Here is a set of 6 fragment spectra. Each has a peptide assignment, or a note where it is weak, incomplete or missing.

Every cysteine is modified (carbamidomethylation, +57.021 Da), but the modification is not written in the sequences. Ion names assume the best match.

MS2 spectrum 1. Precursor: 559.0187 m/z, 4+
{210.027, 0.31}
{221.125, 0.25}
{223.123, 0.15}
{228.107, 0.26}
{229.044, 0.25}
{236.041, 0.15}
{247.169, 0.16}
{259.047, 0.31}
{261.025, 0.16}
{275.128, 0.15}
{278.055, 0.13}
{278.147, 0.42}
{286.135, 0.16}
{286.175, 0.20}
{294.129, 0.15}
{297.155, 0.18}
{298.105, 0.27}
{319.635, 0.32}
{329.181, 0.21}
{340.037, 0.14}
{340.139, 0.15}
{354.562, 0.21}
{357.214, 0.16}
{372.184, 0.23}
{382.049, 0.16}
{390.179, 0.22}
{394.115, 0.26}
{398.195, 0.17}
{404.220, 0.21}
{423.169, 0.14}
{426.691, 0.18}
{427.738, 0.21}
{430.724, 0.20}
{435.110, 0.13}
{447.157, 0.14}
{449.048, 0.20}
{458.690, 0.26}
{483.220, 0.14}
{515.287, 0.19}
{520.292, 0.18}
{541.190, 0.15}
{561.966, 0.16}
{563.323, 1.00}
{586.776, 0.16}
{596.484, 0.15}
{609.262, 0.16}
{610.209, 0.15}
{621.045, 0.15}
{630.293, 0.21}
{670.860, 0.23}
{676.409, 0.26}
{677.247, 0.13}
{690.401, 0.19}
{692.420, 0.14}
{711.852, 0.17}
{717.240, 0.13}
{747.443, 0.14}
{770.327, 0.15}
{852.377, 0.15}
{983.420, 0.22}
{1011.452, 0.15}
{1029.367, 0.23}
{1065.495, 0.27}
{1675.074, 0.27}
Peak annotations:
- y5, 563.32
- y6, 676.41
- y7, 747.44
- b4, 329.18
- y4-NH3++, 223.12
- b15-H2O++, 770.33
Proposed sequence: SAGLENSHVDMTEDAITALMK
Reliability: low
Could also be: nothing close
Measured neutral mass: 2232.046 Da

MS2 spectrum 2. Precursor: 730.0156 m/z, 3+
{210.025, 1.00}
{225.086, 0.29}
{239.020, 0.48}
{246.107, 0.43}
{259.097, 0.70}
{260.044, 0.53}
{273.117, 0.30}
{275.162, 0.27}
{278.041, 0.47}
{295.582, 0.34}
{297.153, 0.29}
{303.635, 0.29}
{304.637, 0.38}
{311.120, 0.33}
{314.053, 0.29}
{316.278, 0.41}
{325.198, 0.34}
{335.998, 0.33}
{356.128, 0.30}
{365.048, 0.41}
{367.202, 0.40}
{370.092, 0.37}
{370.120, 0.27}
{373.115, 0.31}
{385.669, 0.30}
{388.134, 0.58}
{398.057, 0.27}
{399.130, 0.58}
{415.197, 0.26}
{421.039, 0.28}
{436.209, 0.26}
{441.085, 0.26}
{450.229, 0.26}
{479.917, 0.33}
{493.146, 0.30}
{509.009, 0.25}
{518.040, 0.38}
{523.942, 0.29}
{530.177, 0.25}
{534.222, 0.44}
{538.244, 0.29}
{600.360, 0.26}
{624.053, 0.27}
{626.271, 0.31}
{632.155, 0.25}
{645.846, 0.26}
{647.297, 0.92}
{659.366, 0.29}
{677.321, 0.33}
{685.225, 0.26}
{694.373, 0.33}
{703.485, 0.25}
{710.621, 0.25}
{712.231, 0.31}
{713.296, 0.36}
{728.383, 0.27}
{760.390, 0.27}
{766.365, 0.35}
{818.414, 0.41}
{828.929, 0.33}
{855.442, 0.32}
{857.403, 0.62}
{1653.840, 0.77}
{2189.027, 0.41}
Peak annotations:
- y5, 647.30
- y6, 760.39
- y12++, 728.38
- y14, 1653.84
- b2, 259.10
- b3, 388.13
- y7-H2O++, 436.21
- y14-H2O++, 818.41
- b3-H2O, 370.12
Proposed sequence: (ac)-SEEFPTPQLLDELEDQQK
Reliability: fairly high
Could also be: nothing close
Elemental formula: C95H146N22O37
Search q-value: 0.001
Measured neutral mass: 2187.025 Da

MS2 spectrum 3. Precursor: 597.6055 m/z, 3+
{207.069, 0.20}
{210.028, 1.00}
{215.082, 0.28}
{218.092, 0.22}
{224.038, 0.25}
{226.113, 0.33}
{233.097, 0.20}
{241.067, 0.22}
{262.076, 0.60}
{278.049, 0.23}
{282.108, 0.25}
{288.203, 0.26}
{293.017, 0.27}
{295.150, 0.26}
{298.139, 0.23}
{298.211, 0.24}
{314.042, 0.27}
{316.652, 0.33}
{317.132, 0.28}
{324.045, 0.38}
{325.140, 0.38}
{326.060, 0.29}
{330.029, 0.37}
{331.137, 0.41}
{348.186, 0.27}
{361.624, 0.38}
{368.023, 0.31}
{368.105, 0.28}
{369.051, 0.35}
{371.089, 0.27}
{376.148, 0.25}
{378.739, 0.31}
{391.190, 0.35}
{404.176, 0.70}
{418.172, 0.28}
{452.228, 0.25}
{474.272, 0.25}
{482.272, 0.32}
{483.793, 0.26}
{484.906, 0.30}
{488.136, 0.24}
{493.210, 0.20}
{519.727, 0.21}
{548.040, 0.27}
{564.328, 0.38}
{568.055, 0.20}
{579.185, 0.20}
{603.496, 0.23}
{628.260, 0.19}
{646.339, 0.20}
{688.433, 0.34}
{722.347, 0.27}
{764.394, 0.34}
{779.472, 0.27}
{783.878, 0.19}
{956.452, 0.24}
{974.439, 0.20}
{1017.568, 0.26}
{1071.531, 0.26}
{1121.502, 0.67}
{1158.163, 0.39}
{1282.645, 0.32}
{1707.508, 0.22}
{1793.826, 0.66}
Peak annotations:
- y3, 348.19
- y7, 956.45
- b4, 488.14
- b7++, 418.17
Proposed sequence: CPDDHPLWQFFSNK
Reliability: low
Could also be: nothing close
Measured neutral mass: 1789.795 Da

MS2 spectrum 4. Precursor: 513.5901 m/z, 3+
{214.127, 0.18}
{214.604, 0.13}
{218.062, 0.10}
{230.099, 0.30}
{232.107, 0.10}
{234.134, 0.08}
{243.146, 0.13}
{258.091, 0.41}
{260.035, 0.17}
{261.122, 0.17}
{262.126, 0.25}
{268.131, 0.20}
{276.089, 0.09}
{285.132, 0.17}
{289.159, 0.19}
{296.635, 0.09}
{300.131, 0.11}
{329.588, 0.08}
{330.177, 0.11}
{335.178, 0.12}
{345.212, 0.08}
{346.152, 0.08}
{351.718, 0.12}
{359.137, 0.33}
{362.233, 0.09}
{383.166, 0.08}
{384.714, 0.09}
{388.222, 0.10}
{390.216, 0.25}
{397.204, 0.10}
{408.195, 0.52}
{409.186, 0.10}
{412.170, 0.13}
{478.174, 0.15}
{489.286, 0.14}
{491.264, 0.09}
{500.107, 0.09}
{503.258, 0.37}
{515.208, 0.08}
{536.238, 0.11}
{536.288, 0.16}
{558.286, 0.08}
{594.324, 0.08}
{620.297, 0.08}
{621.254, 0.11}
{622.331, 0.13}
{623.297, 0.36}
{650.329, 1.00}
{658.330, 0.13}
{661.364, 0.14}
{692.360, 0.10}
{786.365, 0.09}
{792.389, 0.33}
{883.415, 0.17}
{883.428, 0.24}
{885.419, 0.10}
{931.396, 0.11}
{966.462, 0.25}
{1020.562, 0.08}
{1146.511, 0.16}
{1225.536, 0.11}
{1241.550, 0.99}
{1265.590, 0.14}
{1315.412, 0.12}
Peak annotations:
- y6, 792.39
- b3, 243.15
- b5, 489.29
Proposed sequence: KGGVFNGSPFMNQR
Reliability: low
Could also be: nothing close
Measured neutral mass: 1537.748 Da

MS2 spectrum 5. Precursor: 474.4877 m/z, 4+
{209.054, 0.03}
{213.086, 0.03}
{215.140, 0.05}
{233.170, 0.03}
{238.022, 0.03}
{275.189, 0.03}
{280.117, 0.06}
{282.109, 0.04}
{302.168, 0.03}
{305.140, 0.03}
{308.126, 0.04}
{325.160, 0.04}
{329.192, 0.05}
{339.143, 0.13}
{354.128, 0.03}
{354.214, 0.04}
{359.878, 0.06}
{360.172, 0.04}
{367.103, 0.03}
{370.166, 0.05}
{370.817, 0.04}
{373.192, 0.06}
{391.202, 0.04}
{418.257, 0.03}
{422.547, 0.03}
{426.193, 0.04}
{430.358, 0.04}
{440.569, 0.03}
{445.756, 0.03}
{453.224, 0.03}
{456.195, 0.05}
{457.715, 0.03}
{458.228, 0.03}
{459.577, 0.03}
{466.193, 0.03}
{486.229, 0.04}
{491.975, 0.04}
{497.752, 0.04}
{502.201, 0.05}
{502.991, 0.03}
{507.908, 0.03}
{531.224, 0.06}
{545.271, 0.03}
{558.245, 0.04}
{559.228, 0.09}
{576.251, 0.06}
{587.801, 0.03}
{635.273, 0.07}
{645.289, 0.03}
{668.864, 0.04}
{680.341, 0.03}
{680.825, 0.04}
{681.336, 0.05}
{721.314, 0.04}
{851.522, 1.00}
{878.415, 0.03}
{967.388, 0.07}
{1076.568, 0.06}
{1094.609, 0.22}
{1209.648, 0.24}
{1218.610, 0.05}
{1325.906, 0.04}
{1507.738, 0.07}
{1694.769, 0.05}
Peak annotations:
- y3, 329.19
- y8, 851.52
- y10, 1094.61
- y12++, 668.86
- b4, 339.14
- b5, 502.20
- b6, 559.23
- b6++, 280.12
- b9-H2O++, 456.20
- int. DP, 213.09
- int. GSY, 308.13
Proposed sequence: HGGSYGQNQDPGRVLPGR
Reliability: fairly high
Could also be: nothing close
Elemental formula: C79H123N29O26
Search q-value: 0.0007
Measured neutral mass: 1893.922 Da

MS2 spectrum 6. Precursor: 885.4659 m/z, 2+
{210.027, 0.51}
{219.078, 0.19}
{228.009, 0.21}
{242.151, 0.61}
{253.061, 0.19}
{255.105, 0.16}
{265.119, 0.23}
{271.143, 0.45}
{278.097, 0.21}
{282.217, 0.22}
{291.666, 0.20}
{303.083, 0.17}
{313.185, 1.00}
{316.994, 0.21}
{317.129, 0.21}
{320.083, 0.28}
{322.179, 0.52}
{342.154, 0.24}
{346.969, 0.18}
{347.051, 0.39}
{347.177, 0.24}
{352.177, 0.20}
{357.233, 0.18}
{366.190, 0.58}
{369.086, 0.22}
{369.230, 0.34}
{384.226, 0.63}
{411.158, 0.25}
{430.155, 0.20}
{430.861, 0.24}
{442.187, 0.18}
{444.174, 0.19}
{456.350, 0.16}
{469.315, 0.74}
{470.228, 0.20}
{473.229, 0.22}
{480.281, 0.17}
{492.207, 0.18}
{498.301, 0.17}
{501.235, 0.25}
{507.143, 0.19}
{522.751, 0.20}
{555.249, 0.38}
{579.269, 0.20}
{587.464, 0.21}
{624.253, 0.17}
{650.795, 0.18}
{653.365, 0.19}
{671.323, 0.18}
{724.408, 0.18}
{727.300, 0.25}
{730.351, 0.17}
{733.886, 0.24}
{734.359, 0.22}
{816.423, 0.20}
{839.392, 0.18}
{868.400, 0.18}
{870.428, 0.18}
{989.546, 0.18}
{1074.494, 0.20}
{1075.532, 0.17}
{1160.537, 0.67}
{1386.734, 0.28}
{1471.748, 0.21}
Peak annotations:
- y7, 839.39
- y10, 1160.54
- y12, 1386.73
- b2, 242.15
- b3, 313.19
- b4, 384.23
- b5-NH3, 480.28
- int. QAA, 271.14
Proposed sequence: LQAALISSFGSLMEFR
Reliability: fairly high
Could also be: nothing close
Elemental formula: C80H128N20O23S
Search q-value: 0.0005
Measured neutral mass: 1768.917 Da

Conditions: The sample was taken from Saccharomyces cerevisiae. Isolated mitochondria solubilised in urea/thiourea, reduced, alkylated, trypsin digested (or on-bead digestion after immunoprecipitation), C18 stage-tip desalting; nano-LC C18 90 min gradient on Impact II Q-TOF, data-dependent top-18 MS/MS. The proteins underwent trypsin digestion. The mass spectrometer used for acquisition was impact II. Fragment peaks have been charge-reduced to 1+ wherever their charge could be determined.